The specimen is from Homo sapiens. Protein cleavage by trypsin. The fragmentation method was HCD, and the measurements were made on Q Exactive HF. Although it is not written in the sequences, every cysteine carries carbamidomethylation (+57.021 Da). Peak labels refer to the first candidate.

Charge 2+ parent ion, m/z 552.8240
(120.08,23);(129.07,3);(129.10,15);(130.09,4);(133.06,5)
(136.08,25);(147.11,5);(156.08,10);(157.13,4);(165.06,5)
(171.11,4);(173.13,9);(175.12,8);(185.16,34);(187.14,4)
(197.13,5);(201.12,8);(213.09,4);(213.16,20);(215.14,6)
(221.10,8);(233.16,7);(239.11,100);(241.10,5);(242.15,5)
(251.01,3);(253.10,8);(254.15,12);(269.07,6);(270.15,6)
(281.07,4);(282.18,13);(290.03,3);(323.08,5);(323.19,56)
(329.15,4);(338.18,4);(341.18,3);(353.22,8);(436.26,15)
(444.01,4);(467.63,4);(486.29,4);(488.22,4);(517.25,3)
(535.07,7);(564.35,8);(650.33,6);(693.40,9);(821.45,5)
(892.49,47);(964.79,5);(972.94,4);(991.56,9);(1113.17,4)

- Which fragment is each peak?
  y7 at 892.49; a2 at 185.16; immonium Y at 136.08; b2 at 213.16; y5 at 693.40; y8 at 991.56; y1 at 175.12; y4 at 564.35; y6 at 821.45; internal-AQE at 329.15; y2 at 338.18

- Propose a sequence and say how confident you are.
  IVAQELLYR (0.99)

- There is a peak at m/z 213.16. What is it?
  You are looking at b2 at m/z 213.16, which corresponds to the first 2 residues (IV), charge 1+.

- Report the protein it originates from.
  Mesoderm-specific transcript homolog protein (MEST, Q5EB52), residues 151 to 159.